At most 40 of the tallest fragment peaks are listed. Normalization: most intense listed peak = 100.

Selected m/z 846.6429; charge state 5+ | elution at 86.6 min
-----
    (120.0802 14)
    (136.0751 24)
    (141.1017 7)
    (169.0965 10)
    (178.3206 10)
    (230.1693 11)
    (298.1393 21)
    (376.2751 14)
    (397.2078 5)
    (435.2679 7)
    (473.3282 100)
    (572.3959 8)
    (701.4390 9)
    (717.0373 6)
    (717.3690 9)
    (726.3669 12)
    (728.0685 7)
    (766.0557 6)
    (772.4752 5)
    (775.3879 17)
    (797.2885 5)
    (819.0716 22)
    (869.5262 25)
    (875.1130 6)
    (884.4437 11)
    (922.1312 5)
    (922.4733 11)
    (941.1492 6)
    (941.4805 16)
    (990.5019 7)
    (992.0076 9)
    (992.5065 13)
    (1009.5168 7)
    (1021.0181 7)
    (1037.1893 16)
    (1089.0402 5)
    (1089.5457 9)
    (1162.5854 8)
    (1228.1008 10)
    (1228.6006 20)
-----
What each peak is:
* 376.28 = y1
* 473.33 = y2
* 572.40 = y3
* 701.44 = y4
* 772.48 = y5
* 869.53 = y6
* 435.27 = y6^2
* 992.01 = b12^2
* 1089.04 = b14^2
* 726.37 = b14^3
* 1162.59 = b15^2
* 775.39 = b15^3
* 1228.10 = b16^2
* 819.07 = b16^3
* 884.44 = b18^3
* 922.13 = b19^3
* 941.15 = b20^3
* 141.10 = int AP-28
* 169.10 = int AP
* 298.14 = int PAE
* 397.21 = int PAEV
* 120.08 = Imm-F
* 136.08 = Imm-Y
* 230.17 = cleaved tag
* 922.47 = b19^3+i
* 941.48 = b20^3+i
* 992.51 = b12^2+i
* 1089.55 = b14^2+i
* 1228.60 = b16^2+i
Putative peptide: [+42.0106]-MDSK[+229.1629]YQC[+57.0215]VK[+229.1629]LNDGHFMPVLGFGTYAPAEVPK[+229.1629]
Reliability: 90%
Modified residues: acetylation on the N-terminus, a TMT 6/10/11-plex tag on K4, carbamidomethylation on C7, a TMT 6/10/11-plex tag on K9 and a TMT 6/10/11-plex tag on K31
Elemental formula: C184[13C]12H301N42[15N]3O52S3
Monoisotopic mass: 4228.1768 Da
Mass error: +0.3 ppm
Cleavages seen: 13 of 30
Neutral mass: 4228.178 Da
Stretches of unproven order: M1-D12, G13-H14, P17-V18, F21-A25

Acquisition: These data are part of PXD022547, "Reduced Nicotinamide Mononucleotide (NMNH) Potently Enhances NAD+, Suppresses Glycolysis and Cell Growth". The sample originates from Homo sapiens. Sample details: material: cultured cells. The peptides result from digestion with trypsin. Fragmentation: HCD; instrument: Orbitrap Fusion Lumos.